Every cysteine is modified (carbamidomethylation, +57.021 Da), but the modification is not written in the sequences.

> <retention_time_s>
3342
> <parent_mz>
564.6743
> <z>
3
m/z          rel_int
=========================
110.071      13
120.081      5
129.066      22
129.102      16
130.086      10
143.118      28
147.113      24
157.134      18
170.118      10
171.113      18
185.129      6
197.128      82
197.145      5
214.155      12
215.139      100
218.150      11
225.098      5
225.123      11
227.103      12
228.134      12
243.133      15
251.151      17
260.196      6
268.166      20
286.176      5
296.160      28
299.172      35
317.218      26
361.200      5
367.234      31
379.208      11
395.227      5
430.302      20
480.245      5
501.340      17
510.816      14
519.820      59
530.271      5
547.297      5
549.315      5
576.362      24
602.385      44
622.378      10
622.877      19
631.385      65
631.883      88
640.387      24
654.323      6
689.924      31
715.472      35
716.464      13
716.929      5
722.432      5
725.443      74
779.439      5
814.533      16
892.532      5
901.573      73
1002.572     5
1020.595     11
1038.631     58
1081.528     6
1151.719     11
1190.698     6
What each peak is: H immonium = 110.071; y1-H2O+ = 129.102; y1-NH3+ = 130.086; int(AV-CO) = 143.118; y1+ = 147.113; int(IA-CO) = 157.134; int(AV) = 171.113; int(IA) = 185.129; a2+ = 215.139; int(HS) = 225.098; b2-H2O+ = 225.123; int(VQ) = 228.134; b2+ = 243.133; int(IH) = 251.151; y2+ = 260.196; a3+ = 286.176; b3-H2O+ = 296.160; int(AVQ) = 299.172; y3+ = 317.218; int(QIH) = 379.208; b4-H2O+ = 395.227; y4+ = 430.302; y5+ = 501.340; y10-H2O++ = 510.816; y10++ = 519.820; y11++ = 576.362; y6+ = 602.385; y12-H2O++ = 631.385; y12-NH3++ = 631.883; y12++ = 640.387; y13++ = 689.924; y7+ = 715.472; y14-NH3++ = 716.929; y14++ = 725.443; y8+ = 814.533; y9+ = 901.573; y10+ = 1038.631; y11+ = 1151.719
Candidate: EIAVQIHSVITAIGIK
Certainty: 0.99
Chemical formula: C77H134N20O22 | Mass error: +1.7 ppm | Share of listed intensity explained: 77% | Backbone bonds with an ion: 14 of 15 | From protein: Probable ATP-dependent RNA helicase DDX20 (DDX20, Q9UHI6) | Measured neutral mass: 1691.001 Da

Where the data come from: The material is from Homo sapiens. Digestion of the proteins employed trypsin. The data were collected using HCD fragmentation.